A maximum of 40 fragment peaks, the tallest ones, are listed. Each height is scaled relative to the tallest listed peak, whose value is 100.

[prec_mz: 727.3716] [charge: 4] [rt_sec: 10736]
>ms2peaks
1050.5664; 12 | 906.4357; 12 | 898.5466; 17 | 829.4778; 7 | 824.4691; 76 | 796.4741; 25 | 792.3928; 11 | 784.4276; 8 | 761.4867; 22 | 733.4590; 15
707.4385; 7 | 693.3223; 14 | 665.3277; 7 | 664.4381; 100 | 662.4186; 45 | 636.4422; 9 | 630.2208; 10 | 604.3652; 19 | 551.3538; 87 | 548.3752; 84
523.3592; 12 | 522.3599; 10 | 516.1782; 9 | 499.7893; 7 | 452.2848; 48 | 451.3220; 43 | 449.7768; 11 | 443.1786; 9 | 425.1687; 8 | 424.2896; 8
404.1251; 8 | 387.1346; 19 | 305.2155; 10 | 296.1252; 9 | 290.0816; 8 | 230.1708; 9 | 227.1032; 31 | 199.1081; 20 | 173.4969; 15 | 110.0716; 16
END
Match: [+304.2071]-FVLC[+57.0215]PEC[+57.0215]ENPETDLHVNPK[+304.2071] (99%)
Modifications: a TMTpro tag on the N-terminus, carbamidomethylation on C4, carbamidomethylation on C7 and a TMTpro tag on K19
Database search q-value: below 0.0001
From protein: Eukaryotic translation initiation factor 5 (Eif5, P59325)
Location: 96-114
Neutral mass: 2905.457 Da
Order taken from the database: P5-E6, C7-E8, N9-L14
Peaks accounted for: 451.3220 [y1], 548.3752 [y2], 662.4186 [y3], 761.4867 [y4], 898.5466 [y5], 449.7768 [y5(2+)], 784.4276 [y11(2+)], 452.2848 [b1], 551.3538 [b2], 664.4381 [b3], 824.4691 [b4], 1050.5664 [b6], 424.2896 [a1], 523.3592 [a2], 636.4422 [a3], 796.4741 [a4], 199.1081 [internal PE-CO], 227.1032 [internal PE], 290.0816 [internal EC[+57.0215]], 387.1346 [internal C[+57.0215]PE], 404.1251 [internal C[+57.0215]EN], 443.1786 [internal PETD], 516.1782 [internal PEC[+57.0215]E], 630.2208 [internal PEC[+57.0215]EN], 693.3223 [internal PETDLH], 110.0716 [H immonium], 305.2155 [cleaved tag]

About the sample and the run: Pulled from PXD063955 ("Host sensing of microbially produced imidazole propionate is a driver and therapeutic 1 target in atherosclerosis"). Organism of origin: Mus musculus. The proteins were cleaved with trypsin. These are HCD spectra acquired on Orbitrap Fusion.